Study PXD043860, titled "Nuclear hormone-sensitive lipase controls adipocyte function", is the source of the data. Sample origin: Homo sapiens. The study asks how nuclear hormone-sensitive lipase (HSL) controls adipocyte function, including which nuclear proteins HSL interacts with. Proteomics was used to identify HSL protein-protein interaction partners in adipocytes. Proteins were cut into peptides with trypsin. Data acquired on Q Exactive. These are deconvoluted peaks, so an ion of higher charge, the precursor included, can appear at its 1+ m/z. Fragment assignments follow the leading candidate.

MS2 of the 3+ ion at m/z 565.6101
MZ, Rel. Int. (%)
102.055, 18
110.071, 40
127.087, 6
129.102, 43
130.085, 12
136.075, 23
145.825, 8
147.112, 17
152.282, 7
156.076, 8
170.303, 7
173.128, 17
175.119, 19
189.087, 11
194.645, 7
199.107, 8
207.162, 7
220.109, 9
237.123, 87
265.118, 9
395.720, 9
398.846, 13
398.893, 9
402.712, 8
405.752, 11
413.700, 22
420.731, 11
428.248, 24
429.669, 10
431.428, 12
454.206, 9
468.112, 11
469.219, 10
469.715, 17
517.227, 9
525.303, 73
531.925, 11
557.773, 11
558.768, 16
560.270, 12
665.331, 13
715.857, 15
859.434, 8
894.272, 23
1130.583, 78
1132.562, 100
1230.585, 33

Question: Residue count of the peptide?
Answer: It contains 15 residues.

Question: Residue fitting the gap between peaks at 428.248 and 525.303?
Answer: Subtraction gives 97.055, which matches the residue mass of proline (P) (97.053).

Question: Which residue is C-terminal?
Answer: Lysine [K].

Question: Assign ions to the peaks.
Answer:
- y_1, 147.112
- y_4, 428.248
- y_5, 525.303
- y_10^2, 558.768
- y_11, 1230.585
- y_12^2, 665.331
- y_13^2, 715.857
- y_14^3, 531.925
- b_2, 265.118
- b_9^2, 517.227
- y_1-H2O, 129.102
- y_1-NH3, 130.085
- a_2, 237.123
- imm(E), 102.055
- imm(H), 110.071
- imm(Y), 136.075

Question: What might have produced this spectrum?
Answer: TYTVNHETSHPPPSK, probability 99%